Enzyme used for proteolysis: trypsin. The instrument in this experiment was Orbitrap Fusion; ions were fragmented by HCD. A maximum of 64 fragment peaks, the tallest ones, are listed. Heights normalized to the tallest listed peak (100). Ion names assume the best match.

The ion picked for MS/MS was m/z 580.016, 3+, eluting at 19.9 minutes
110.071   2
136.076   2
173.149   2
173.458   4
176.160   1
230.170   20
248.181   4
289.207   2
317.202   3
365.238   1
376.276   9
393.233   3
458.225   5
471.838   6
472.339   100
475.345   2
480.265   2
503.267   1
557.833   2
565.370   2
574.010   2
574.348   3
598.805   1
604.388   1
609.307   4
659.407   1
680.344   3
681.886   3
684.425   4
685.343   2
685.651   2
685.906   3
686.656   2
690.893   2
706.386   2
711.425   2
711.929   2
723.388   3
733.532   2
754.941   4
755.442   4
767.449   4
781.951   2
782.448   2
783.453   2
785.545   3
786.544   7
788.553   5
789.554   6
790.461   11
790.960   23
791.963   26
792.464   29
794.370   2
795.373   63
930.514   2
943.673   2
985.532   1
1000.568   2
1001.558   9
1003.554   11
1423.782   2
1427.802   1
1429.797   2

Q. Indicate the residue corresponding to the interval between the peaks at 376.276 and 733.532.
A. The gap comes to 357.256. The residue that fits is lysine (K) with a TMT 6/10/11-plex tag, residue mass 357.258.

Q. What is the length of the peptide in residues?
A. Length: 9 residues.

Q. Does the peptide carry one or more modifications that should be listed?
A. Yes. Modification list: a TMT 6/10/11-plex tag on the N-terminus, a TMT 6/10/11-plex tag on K8 and a TMT 6/10/11-plex tag on K9.

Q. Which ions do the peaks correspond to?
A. {"y1": 376.276, "y2": 733.532, "y4": 943.673, "y4++": 472.339, "y6++": 565.370, "y8++": 711.425, "b1": 317.202, "b2": 480.265, "b3": 609.307, "b4": 680.344, "b5": 795.373, "b8++": 681.886, "a1": 289.207, "prec-H2O+++": 574.010, "immonium Y": 136.076, "cleaved tag": 230.170, "prec-H2O+++ iso1": 574.348, "y8++ iso1": 711.929}

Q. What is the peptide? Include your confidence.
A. [+229.1629]-SYEADPLK[+229.1629]K[+229.1629] - 0.99